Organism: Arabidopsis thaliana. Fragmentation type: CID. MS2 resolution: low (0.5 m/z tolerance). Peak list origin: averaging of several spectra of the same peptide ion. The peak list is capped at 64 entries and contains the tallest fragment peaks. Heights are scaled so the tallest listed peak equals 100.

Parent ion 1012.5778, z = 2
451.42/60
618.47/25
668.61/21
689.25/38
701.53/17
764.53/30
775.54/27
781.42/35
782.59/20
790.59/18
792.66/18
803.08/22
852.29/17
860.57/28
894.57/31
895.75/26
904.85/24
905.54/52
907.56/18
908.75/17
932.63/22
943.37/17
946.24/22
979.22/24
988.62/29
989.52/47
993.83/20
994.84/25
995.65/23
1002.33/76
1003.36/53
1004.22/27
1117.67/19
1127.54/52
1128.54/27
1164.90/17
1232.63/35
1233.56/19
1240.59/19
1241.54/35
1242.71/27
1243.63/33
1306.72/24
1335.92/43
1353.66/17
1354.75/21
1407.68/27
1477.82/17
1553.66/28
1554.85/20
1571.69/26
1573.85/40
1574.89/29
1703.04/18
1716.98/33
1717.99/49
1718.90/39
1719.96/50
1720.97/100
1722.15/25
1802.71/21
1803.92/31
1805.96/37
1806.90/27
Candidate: [+304.2054]-IESLIQEDQNVK[+304.2054]
Confidence: 0.99
PTMs: an iTRAQ 8-plex tag on the N-terminus and an iTRAQ 8-plex tag on K12
Chemical formula: C74[13C]14H150N22[15N]2O29
Calculated mass: 2023.1411 Da
Residues the ladder does not order: I1-E2, S3-I5, Q9-V11
Fragment assignments:
451.42/60 <y1>
618.47/25 <unassigned>
668.61/21 <unassigned>
689.25/38 <unassigned>
701.53/17 <unassigned>
764.53/30 <unassigned>
775.54/27 <y4-NH3>
781.42/35 <unassigned>
782.59/20 <unassigned>
790.59/18 <unassigned>
792.66/18 <y4>
803.08/22 <unassigned>
852.29/17 <unassigned>
860.57/28 <b5>
894.57/31 <unassigned>
895.75/26 <unassigned>
904.85/24 <unassigned>
905.54/52 <unassigned>
907.56/18 <y5>
908.75/17 <unassigned>
932.63/22 <unassigned>
943.37/17 <unassigned>
946.24/22 <unassigned>
979.22/24 <unassigned>
988.62/29 <b6>
989.52/47 <unassigned>
993.83/20 <unassigned>
994.84/25 <unassigned>
995.65/23 <unassigned>
1002.33/76 <unassigned>
1003.36/53 <unassigned>
1004.22/27 <unassigned>
1117.67/19 <b7>
1127.54/52 <unassigned>
1128.54/27 <unassigned>
1164.90/17 <unassigned>
1232.63/35 <b8>
1233.56/19 <b8 isotope>
1240.59/19 <unassigned>
1241.54/35 <unassigned>
1242.71/27 <unassigned>
1243.63/33 <unassigned>
1306.72/24 <unassigned>
1335.92/43 <unassigned>
1353.66/17 <unassigned>
1354.75/21 <unassigned>
1407.68/27 <unassigned>
1477.82/17 <y10>
1553.66/28 <unassigned>
1554.85/20 <unassigned>
1571.69/26 <unassigned>
1573.85/40 <b11>
1574.89/29 <b11 isotope>
1703.04/18 <unassigned>
1716.98/33 <unassigned>
1717.99/49 <unassigned>
1718.90/39 <unassigned>
1719.96/50 <unassigned>
1720.97/100 <unassigned>
1722.15/25 <unassigned>
1802.71/21 <unassigned>
1803.92/31 <unassigned>
1805.96/37 <unassigned>
1806.90/27 <unassigned>